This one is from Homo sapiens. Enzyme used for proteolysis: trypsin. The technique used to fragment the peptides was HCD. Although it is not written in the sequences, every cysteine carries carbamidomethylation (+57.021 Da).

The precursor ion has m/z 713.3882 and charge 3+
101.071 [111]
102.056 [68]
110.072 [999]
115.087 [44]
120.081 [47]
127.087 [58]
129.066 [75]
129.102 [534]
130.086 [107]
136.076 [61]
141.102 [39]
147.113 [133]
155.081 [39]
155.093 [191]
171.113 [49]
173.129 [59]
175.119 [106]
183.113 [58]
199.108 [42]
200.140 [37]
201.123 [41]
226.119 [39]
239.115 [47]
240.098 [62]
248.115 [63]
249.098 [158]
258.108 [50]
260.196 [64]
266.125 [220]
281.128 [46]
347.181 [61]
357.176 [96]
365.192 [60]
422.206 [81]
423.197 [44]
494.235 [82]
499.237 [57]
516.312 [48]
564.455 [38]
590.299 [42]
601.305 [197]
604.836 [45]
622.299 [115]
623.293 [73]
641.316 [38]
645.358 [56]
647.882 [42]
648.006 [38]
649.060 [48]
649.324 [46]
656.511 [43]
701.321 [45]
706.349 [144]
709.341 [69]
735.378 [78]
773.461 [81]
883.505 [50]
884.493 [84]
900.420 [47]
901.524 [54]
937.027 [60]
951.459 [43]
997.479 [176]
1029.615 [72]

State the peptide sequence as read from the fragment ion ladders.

Since the precursor at m/z 713.3882 has charge 3+, its neutral mass is 2137.143 Da.

y series (read from the C-terminus; start 19.018, water plus a proton):
y1 147.113: +128.095 = K
y2 260.196: +113.083 = L/I
y4 516.312: +256.116 = perhaps Q + Q
y5 645.358: +129.046 = E
y6 773.461: +128.103 = K
y7 901.524: +128.063 = Q
y8 1029.615: +128.091 = K
Remaining mass between the last y ion and MH+: 1108.54 = a gap that this step does not resolve

b series | from N-terminus | start H+ (1.007):
b2 266.125: +265.118 = a gap, perhaps H + Q
b3 365.192: +99.067 = V
b4 494.235: +129.043 = E
b5 622.299: +128.064 = Q
b6 735.378: +113.079 = L/I

b 735.378 plus y 1029.615 differs from the neutral mass plus two protons by 374.16 = a gap that this step does not resolve

The steps fix {265.118}VEQL{374.16}KQKE{256.116}LK, where a mass stands for residues that they leave open. L is written for L/I.

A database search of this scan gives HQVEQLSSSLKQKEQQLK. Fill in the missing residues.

The gap of 265.118 is HQ, calculated 265.117.
The gap of 374.16 is SSSL, calculated 374.180.
The gap of 256.116 is QQ, calculated 256.117.
The peptide's calculated mass is 2137.149 Da.

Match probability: 99%
Peak identities:
101.071 → Imm-Q
102.056 → Imm-E
110.072 → Imm-H
129.102 → y1-18
130.086 → y1-17
147.113 → y1
173.129 → int LS-28
183.113 → int LS-18
201.123 → int LS
240.098 → int EQ-18
248.115 → b2-18
249.098 → b2-17
258.108 → int EQ
260.196 → y2
266.125 → b2
347.181 → b3-18
357.176 → int QVE
365.192 → b3
494.235 → b4
516.312 → y4
622.299 → b5
645.358 → y5
735.378 → b6
773.461 → y6
883.505 → y7-18
884.493 → y7-17
901.524 → y7
937.027 → y16^2+
1029.615 → y8